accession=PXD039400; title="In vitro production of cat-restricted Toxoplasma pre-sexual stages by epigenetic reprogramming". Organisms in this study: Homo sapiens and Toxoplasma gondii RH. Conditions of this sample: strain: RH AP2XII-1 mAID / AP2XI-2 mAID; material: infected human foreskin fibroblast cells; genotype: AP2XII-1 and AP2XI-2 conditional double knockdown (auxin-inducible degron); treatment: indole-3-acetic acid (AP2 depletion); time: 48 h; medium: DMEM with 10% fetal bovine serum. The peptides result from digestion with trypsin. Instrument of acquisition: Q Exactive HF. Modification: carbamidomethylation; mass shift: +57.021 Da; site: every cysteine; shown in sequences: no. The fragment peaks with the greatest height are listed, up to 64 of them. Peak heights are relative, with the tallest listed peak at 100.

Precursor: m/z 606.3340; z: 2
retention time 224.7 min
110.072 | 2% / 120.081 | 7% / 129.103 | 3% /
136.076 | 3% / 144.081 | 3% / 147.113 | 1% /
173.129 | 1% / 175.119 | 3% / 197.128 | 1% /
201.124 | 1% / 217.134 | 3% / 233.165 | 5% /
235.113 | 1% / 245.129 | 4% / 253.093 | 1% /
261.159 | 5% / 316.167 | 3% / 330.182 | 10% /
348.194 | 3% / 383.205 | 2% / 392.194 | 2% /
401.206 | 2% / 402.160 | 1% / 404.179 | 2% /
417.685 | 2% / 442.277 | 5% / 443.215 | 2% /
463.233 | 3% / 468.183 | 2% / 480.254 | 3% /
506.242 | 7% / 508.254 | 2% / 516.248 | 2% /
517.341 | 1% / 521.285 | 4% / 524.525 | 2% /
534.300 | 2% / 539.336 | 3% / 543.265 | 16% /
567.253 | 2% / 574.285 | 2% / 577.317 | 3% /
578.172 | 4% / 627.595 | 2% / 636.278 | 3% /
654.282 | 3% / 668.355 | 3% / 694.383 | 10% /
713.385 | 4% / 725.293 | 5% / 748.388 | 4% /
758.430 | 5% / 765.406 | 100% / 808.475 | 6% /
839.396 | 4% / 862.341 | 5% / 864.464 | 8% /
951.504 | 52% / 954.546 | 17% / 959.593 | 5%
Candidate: LFSVPFAFAGR (prob. 0.99)
Mods: none
Molecular formula: C60H86N14O13
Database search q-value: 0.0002
Protein's organism: Toxoplasma gondii
Interpreted peaks: 175.119 [y1] | 521.285 [y5] | 668.355 [y6] | 765.406 [y7] | 383.205 [y7^2] | 864.464 [y8] | 951.504 [y9] | 261.159 [b2] | 348.194 [b3] | 748.388 [y7-NH3] | 330.182 [b3-H2O] | 233.165 [a2] | 197.128 [internal VP] | 217.134 [internal PF-CO] | 245.129 [internal PF] | 316.167 [internal PFA] | 463.233 [internal PFAF] | 120.081 [imm. F]